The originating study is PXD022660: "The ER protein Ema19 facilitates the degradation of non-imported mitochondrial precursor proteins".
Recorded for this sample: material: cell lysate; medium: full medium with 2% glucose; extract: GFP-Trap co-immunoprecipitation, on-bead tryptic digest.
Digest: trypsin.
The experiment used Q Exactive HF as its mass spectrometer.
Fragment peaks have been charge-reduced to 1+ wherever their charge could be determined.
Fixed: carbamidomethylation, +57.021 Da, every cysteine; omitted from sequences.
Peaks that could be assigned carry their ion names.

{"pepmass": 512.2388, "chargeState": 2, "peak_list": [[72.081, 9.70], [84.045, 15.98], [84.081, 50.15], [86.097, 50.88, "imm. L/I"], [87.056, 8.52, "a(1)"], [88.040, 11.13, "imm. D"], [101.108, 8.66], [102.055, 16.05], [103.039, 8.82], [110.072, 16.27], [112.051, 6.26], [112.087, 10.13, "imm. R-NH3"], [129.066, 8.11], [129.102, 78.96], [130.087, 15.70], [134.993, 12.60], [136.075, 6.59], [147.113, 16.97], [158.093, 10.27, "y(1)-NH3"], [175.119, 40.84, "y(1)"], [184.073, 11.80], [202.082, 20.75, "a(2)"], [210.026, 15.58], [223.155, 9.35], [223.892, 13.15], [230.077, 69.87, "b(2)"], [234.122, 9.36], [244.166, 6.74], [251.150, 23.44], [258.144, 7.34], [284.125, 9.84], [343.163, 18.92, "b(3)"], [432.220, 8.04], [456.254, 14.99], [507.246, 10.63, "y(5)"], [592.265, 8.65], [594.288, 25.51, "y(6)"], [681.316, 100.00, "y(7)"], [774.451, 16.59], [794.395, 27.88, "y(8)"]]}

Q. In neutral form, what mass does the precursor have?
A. 1022.463 Da, from (m/z − 1.00728) × 2.

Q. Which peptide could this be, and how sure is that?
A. NDISSASSSR (very strong)

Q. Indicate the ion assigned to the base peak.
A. m/z 681.316 is y(7): the last 7 residues (SSASSSR), charge 1+.

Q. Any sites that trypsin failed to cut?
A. Missed sites: 0.

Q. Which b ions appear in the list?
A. b2 and b3.

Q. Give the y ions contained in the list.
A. y1, y5, y6, y7 and y8.